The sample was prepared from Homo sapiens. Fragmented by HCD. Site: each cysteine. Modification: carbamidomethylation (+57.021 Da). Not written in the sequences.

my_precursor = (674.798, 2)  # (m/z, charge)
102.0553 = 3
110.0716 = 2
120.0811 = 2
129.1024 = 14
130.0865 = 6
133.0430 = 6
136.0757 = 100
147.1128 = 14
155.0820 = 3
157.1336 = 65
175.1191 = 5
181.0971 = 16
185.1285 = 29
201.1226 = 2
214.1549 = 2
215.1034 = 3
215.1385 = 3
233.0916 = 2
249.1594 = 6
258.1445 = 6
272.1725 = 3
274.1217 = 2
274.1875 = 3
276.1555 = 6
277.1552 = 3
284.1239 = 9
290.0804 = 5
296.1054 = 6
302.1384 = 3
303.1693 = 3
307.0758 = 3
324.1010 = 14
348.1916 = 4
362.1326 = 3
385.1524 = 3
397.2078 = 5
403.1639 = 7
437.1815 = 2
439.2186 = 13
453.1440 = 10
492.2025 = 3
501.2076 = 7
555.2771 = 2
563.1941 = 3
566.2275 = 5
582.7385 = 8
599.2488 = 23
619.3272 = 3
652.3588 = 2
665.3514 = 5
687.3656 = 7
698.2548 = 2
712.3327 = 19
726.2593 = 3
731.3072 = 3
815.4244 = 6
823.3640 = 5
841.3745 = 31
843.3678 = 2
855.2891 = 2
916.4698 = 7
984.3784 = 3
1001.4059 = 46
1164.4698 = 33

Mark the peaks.
102.0553: immonium E, 129.1024: y1-H2O, 130.0865: y1-NH3, 133.0430: immonium C(cam), 136.0757: immonium Y, 147.1128: y1, 157.1336: a2, 185.1285: b2, 249.1594: LY-CO internal, 258.1445: y2-H2O, 274.1217: LC internal, 276.1555: y2, 277.1552: LY internal, 290.0804: CE internal, 296.1054: YC-CO internal, 324.1010: YC internal, 348.1916: b3, 385.1524: CEL-H2O internal, 403.1639: CEL internal, 439.2186: y3, 453.1440: YCE internal, 492.2025: y7-H2O++, 501.2076: y7++, 563.1941: CELC internal, 566.2275: LYCE internal, 582.7385: y8++, 599.2488: y4, 712.3327: y5, 823.3640: y6-H2O, 841.3745: y6, 984.3784: y7-NH3, 1001.4059: y7, 1164.4698: y8

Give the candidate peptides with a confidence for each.
ALYCELCYEK (secure, 99%)

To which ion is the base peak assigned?
Identity of m/z 136.0757: immonium Y - the immonium ion of tyrosine.

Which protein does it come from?
PDZ and LIM domain protein 5 (PDLIM5, Q96HC4), residues 464 to 473.